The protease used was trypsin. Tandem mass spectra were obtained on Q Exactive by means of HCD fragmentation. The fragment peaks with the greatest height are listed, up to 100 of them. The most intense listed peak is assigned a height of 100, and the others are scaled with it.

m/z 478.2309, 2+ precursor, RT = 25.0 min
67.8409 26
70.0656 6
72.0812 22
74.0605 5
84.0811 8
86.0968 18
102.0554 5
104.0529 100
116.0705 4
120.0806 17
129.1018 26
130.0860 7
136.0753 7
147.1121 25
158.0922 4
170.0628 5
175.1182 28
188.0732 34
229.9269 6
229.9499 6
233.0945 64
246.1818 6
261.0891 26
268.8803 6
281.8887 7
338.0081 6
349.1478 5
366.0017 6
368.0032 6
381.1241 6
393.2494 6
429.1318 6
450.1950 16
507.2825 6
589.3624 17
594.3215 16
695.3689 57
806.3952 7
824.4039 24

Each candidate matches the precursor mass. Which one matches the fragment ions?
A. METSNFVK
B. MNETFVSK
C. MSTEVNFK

Option A. Tally of matched b and y ions: 8 for A, 2 for B and 3 for C.

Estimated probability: 0.99
Peak annotations:
- 72.08: imm V
- 74.06: imm T
- 84.08: imm K-NH3
- 102.06: imm E
- 104.05: imm M
- 120.08: imm F
- 129.10: y1-H2O
- 130.09: y1-NH3
- 147.11: y1
- 233.09: a2
- 246.18: y2
- 261.09: b2
- 349.15: int SNF
- 393.25: y3
- 450.20: int TSNF
- 507.28: y4
- 594.32: y5
- 695.37: y6
- 806.40: y7-H2O
- 824.40: y7